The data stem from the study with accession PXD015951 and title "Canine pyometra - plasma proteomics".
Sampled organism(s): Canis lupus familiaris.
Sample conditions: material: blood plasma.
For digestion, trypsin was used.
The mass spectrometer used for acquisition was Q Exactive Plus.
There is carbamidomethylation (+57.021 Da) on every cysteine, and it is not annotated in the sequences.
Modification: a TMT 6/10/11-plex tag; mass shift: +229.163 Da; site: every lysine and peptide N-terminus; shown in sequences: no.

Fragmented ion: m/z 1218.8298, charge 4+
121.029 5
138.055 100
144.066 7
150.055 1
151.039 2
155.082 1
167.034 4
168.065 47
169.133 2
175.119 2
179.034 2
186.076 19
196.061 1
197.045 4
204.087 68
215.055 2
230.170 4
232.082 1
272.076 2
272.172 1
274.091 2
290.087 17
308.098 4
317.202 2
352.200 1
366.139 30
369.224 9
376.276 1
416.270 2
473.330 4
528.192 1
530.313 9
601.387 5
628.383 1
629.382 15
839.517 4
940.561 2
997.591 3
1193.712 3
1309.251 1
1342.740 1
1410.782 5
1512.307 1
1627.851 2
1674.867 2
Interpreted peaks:
175.12 y1 +R
272.17 y2 +P
369.22 y3 +P
317.20 b1 +S
416.27 b2 +V
530.31 b3 +N
629.38 b4 +V
839.52 b6 +PI
940.56 b7 +T
997.59 b8 +G
1193.71 b10 +PV
352.20 y3-NH3
601.39 a4
138.06 oxonium HexNAc fragment
144.07 oxonium HexNAc fragment
168.07 oxonium HexNAc-2H2O
186.08 oxonium HexNAc-H2O
204.09 oxonium HexNAc
290.09 oxonium NeuGc-H2O
308.10 oxonium NeuGc
366.14 oxonium HexHexNAc
528.19 oxonium Hex2HexNAc
1309.25 Y0 2+
1410.78 Y1 2+
155.08 internal GP
230.17 whole tag
Assignment: SVNVPITGPVPTSPN[Glycan:HexNAc4Hex7NeuGc1]VTVFIPPR selected as M+1 - 0.90
Modifications: an N-glycan of composition HexNAc4Hex7NeuGc1 on N15 | Chemical formula: C203[13C]4H337N34[15N]O97 | Calculated mass: 4870.2618 Da | Cleavages seen: 11 of 22 | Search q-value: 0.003 | Order not fixed by the main ion series: P5-I6, P9-V10, P11-I20